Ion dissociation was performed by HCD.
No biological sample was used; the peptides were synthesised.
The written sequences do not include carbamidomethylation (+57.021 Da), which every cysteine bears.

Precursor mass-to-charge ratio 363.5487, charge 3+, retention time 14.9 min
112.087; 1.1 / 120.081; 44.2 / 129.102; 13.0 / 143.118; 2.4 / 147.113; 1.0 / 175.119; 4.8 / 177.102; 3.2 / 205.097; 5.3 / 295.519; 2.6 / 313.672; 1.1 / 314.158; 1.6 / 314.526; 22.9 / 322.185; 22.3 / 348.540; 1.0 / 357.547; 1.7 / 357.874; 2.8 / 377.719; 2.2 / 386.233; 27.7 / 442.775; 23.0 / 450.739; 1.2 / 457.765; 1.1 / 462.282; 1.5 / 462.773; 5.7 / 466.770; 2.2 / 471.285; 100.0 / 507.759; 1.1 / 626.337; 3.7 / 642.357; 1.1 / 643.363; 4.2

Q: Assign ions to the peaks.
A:
- 175.119: y1+ +R
- 643.363: y5+
- 322.185: y5++
- 386.233: y6++ +K
- 442.775: y7++ +I
- 295.519: y7+++
- 471.285: y8++ +G
- 314.526: y8+++
- 205.097: b2+ +FG
- 457.765: b8++
- 626.337: y5-NH3+
- 313.672: y5-NH3++
- 377.719: y6-NH3++
- 462.282: y8-H2O++
- 462.773: y8-NH3++
- 177.102: a2+
- 357.547: prec-H2O+++
- 357.874: prec-NH3+++
- 112.087: imm. R-NH3
- 120.081: imm. F

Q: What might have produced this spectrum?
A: FGIKPSQRR 0.99